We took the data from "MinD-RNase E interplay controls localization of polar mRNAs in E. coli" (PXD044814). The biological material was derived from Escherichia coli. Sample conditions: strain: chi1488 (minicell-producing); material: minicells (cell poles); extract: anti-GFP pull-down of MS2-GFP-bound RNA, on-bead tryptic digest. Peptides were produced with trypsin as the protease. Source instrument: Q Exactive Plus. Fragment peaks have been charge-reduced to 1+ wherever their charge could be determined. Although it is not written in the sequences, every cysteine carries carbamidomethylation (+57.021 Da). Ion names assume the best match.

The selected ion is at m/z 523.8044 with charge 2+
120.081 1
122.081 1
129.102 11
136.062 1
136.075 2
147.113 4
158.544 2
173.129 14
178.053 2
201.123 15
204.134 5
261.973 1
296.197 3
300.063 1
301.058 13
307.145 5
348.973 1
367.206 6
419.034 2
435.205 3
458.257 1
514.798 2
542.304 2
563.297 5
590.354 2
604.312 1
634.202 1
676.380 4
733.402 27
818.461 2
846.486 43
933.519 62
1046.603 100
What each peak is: [(1046.603, "parent"), (933.519, "y8"), (846.486, "y7"), (733.402, "y6"), (201.123, "b2"), (173.129, "a2"), (129.102, "y1-H2O"), (367.206, "y6^2"), (563.297, "y4"), (307.145, "y2"), (676.380, "y5"), (147.113, "y1"), (435.205, "y3"), (296.197, "b3-H2O"), (514.798, "parent-H2O^2"), (458.257, "y8-H2O^2")]
Proposed sequence: ISLGLKQCK
Conf.: 0.99
Mods: only the fixed ones
Molecular formula: C45H83N13O13S
Calculated mass: 1045.5954 Da
Matched intensity: 88%
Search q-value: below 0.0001
Protein match: Small ribosomal subunit protein bS1 (rpsA, P0AG69)
Protein positions: 342-350